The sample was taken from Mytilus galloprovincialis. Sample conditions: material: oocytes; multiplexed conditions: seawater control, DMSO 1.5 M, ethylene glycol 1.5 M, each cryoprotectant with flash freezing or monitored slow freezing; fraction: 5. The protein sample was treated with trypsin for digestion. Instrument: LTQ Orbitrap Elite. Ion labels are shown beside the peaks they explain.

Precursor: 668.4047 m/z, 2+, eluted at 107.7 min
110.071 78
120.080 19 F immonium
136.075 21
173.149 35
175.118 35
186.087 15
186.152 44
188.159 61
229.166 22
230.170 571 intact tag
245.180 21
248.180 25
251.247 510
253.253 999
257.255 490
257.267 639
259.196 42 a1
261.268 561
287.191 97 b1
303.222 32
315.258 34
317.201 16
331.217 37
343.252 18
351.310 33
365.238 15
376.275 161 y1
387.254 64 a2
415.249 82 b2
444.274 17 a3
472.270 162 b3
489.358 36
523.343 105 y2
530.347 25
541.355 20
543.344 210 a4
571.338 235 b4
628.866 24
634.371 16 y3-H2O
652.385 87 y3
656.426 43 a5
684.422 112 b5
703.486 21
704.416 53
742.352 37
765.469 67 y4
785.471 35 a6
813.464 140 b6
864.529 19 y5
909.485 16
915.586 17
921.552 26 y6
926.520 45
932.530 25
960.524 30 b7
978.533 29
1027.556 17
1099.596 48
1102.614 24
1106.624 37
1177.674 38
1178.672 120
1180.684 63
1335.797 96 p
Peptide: (tmt)-GQGVIEFK(tmt), 99%
PTMs: a TMT 6/10/11-plex tag on the N-terminus and a TMT 6/10/11-plex tag on K8
Molecular formula: C56[13C]8H104N12[15N]2O16
Theoretical neutral mass: 1334.7964 Da
Error: -1.1 ppm
Matched intensity: 35%
Bonds covered: 7 of 7
From protein: RRM domain-containing protein (MGAL_10B088761, A0A8B6H7K9)
Location: 113-120
Order not fixed by the main ion series: none